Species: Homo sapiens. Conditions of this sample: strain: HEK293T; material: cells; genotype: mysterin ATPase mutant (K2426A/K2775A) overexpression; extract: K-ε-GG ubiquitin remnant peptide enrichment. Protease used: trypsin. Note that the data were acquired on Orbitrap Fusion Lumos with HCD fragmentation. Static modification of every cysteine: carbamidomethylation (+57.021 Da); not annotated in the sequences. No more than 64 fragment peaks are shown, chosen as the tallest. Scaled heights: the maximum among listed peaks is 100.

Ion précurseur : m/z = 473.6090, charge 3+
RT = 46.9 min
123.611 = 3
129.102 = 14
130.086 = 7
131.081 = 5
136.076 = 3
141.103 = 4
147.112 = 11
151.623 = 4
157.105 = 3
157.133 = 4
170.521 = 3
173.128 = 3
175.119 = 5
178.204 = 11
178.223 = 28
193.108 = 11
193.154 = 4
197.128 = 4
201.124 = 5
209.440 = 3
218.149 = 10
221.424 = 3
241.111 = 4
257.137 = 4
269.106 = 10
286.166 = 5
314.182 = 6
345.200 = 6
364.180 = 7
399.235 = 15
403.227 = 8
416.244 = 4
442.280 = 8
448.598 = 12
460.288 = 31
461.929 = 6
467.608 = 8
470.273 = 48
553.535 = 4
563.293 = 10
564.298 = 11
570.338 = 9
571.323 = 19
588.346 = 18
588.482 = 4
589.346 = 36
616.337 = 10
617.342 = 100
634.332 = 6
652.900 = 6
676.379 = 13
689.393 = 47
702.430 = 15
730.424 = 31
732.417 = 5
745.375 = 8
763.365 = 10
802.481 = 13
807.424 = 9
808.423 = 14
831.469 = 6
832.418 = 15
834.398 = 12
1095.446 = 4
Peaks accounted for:
* 147.112 = y(1) +K
* 218.149 = y(2) +A
* 460.288 = y(3) +K(gg)
* 588.346 = y(4) +Q
* 689.393 = y(5) +T
* 345.200 = y(5)^2+
* 802.481 = y(6) +L
* 399.235 = b(3) +RLE
* 470.273 = b(4) +A
* 617.342 = b(5) +F
* 730.424 = b(6) +L
* 831.469 = b(7) +T
* 416.244 = b(7)^2+
* 129.102 = y(1)-H2O
* 130.086 = y(1)-NH3
* 201.124 = y(2)-NH3
* 442.280 = y(3)-H2O
* 570.338 = y(4)-H2O
* 571.323 = y(4)-NH3
* 286.166 = y(4)-NH3^2+
* 589.346 = a(5)
* 702.430 = a(6)
* 467.608 = prec-H2O^3+
* 314.182 = internal-K(gg)A
Match: RLEAFLTQK(gg)AK (high)
PTMs: a diglycine remnant of ubiquitin on K9
Monoisotopic mass: 1417.8041 Da
Mass error: +0.7 ppm
Matched intensity: 62%
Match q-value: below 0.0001
Species: Homo sapiens
Residues whose order the peaks leave open: R1-E3